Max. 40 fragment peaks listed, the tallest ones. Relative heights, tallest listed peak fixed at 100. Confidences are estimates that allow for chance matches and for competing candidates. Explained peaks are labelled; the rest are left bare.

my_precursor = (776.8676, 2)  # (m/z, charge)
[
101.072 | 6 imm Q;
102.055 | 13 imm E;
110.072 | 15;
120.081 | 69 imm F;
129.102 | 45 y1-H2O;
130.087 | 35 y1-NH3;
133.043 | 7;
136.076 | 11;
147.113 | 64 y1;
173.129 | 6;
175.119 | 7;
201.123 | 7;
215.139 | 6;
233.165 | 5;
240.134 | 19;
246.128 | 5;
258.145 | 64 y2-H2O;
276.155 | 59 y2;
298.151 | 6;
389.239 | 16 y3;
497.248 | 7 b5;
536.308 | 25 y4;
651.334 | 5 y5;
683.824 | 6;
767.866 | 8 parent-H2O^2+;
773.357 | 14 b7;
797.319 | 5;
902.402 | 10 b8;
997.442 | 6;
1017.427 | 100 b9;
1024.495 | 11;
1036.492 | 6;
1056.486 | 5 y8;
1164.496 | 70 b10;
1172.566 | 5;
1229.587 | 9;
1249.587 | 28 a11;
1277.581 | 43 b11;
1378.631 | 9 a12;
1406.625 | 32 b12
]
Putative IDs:
- [Gln->pyro-Glu]-QATGRFEEDFIEK: almost certain
Modifications: cyclisation to pyroglutamate on the N-terminus
Chemical formula: C69H101N17O24
Theoretical neutral mass: 1551.7205 Da
Backbone bonds with an ion: 7 of 12

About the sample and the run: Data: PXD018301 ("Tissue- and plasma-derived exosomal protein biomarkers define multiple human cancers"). Species in the dataset: Homo sapiens and Mus musculus. Sample conditions: strain: AsPC-1 (pancreatic cancer cell line); material: exosomes from cell culture supernatant; extract: sequential ultracentrifugation, tryptic digest. Digestion: trypsin. The technique used to fragment the peptides was HCD.